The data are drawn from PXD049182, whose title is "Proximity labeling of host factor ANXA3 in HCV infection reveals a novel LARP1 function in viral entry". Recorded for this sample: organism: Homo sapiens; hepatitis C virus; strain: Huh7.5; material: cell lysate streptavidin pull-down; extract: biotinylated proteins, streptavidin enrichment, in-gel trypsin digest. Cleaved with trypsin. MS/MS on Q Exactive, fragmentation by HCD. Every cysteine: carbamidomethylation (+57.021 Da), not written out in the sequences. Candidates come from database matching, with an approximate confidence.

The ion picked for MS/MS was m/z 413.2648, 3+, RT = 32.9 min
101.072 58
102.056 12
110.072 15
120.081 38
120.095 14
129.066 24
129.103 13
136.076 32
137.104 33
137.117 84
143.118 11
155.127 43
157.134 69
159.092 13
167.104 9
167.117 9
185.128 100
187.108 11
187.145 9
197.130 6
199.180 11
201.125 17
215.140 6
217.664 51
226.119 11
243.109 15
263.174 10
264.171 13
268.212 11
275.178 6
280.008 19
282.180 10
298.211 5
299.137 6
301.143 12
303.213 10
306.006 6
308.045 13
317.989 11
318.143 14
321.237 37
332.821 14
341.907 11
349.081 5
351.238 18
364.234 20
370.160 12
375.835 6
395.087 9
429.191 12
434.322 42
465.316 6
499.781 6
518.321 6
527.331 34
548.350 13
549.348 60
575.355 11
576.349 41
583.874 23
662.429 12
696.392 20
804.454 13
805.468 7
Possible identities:
* AIR[Label:13C(6)15N(4)]PQIDLK[Label:13C(6)15N(2)]R[Label:13C(6)15N(4)]	99%
Mods: a heavy SILAC label on R3, a heavy SILAC label on K9 and a heavy SILAC label on R10
Elemental formula: C35[13C]18H96N8[15N]10O14
Calculated mass: 1236.7661 Da
Mass error: +5.2 ppm
Cleavages seen: 8 of 9
Precursor neutral mass: 1236.773 Da
Residues the ladder does not order: P4-Q5
Peak annotations: b2 at 185.128, a2 at 157.134, y4 at 549.348, imm Q at 101.072, y3(2+) at 217.664, y3 at 434.322, b5 at 576.349, y2 at 321.237, b9(2+) at 527.331, y9(2+) at 583.874, b3 at 351.238, b7 at 804.454, internal-R[Label:13C(6)15N(4)]P at 264.171, y5 at 662.429, internal-PQ at 226.119, y9-NH3(2+) at 575.355, b2-H2O at 167.117, y4(2+) at 275.178, b9-H2O(2+) at 518.321